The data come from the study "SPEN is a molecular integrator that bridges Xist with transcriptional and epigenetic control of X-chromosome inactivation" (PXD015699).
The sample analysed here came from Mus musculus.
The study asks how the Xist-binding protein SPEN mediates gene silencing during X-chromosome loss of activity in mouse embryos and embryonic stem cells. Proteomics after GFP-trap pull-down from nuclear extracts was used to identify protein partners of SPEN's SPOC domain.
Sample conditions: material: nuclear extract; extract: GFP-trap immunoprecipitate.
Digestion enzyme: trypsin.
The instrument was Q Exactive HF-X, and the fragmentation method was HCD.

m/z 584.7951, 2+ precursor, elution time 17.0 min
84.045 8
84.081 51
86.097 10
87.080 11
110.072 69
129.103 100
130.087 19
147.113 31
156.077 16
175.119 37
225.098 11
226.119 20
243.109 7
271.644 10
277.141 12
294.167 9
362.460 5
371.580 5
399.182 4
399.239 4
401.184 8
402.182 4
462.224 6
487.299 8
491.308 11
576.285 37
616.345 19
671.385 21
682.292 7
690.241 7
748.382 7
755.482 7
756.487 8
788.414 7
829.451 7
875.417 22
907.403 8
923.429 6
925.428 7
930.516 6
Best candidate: HRSGDELQAR (near certain)
Elemental formula: C46H77N19O17
Calculated mass: 1167.5745 Da
Explained intensity: 38%
Bonds covered: 5 of 9
Fragment assignments:
  110.072 immonium H
  175.119 y1
  576.285 precursor-NH3^2+
  875.417 y8
  616.345 y5
  277.141 b2-NH3
  86.097 immonium L/I
  294.167 b2
  84.045 immonium E-H2O
  487.299 y4
  682.292 b6
  923.429 b8
  462.224 b8^2+